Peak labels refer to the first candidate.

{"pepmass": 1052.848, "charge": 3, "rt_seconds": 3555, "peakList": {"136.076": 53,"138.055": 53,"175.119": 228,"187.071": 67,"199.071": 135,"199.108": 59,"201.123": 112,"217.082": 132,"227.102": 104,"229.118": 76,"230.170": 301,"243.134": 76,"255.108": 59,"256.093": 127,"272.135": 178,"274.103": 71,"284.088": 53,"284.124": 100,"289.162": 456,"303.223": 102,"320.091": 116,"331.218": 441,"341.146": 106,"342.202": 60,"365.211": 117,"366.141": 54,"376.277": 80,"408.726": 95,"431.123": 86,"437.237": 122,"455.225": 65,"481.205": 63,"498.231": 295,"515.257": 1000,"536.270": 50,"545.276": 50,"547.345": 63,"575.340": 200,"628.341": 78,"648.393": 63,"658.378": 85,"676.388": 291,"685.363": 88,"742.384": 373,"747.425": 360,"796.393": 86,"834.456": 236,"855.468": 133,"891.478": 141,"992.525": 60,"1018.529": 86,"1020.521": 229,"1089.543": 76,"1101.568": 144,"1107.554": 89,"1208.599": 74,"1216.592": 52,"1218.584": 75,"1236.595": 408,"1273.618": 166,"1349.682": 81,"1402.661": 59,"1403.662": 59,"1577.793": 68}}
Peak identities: 175.119 y1 +R; 289.162 y2 +N; 515.257 y4 +PE; 628.341 y5 +L; 685.363 y6 +G; 742.384 y7 +G; 855.468 y8 +L; 1018.529 y9 +Y; 331.218 b1 +(+229.16)-T; 575.340 b3 +PF; 676.388 b4 +T; 747.425 b5 +A; 834.456 b6 +S; 891.478 b7 +G; 1020.521 b8 +E; 1107.554 b9 +S; 1236.595 b10 +E; 1349.682 b11 +I; 1577.793 b13 +LD; 272.135 y2-17; 498.231 y4-17; 1101.568 y10-64; 1216.592 y11-64; 1273.618 y12-64; 1402.661 y13-64; 658.378 b4-18; 1089.543 b9-18; 1218.584 b10-18; 303.223 a1; 547.345 a3; 648.393 a4; 992.525 a8; 1208.599 a10; 187.071 internal GE; 199.071 internal ES-18; 199.108 internal PE-28; 201.123 internal LD-28; 217.082 internal ES; 227.102 internal PE; 229.118 internal LD; 243.134 internal EI; 256.093 internal SGE-18; 274.103 internal SGE; 320.091 internal GDM(+15.99); 341.146 internal PEN; 342.202 internal ILD; 136.076 imm Y; 230.170 intact tag; 1403.662 y13-64+i
Matches:
  (+229.16)-TPFTASGESEILDLEGDM(+15.99)YLGGLPENR, secure, 99%
Share of listed intensity explained: 88%
Bond coverage: 19 of 26
Neutral mass: 3155.522 Da

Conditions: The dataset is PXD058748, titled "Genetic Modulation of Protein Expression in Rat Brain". The sample originates from Rattus norvegicus. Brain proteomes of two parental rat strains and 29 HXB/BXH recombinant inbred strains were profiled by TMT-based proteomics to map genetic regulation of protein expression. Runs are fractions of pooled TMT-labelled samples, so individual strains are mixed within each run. Sample details: material: whole brain. Peptides were generated by digestion with trypsin. How were the spectra acquired? On Orbitrap Fusion, using HCD.